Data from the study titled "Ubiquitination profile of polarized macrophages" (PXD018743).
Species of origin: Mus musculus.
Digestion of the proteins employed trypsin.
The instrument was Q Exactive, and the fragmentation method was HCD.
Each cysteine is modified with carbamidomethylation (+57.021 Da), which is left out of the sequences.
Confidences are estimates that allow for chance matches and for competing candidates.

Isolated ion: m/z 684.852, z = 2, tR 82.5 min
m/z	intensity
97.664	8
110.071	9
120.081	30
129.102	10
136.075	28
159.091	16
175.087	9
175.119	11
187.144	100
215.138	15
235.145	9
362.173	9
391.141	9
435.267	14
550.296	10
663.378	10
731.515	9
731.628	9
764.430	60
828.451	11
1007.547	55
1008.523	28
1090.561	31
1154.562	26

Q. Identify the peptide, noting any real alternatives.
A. TIM(ox)GWTLDFLR
Confidence in the match: 0.99
Also possible: none in contention

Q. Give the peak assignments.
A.
- F immonium, 120.08
- W immonium, 159.09
- y1, 175.12
- a2, 187.14
- b2, 215.14
- b3, 362.17
- internal M(ox)GW, 391.14
- y3, 435.27
- y4, 550.30
- y5, 663.38
- y6, 764.43
- y9-64, 1090.56
- y9, 1154.56

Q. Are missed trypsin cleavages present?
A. Zero.

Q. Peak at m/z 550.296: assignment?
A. The identity of the m/z 550.296 peak is y4: the last 4 residues (DFLR), charge 1+.

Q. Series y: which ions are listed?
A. y1, y3, y4, y5, y6 and y9.

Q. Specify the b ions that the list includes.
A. b2 and b3.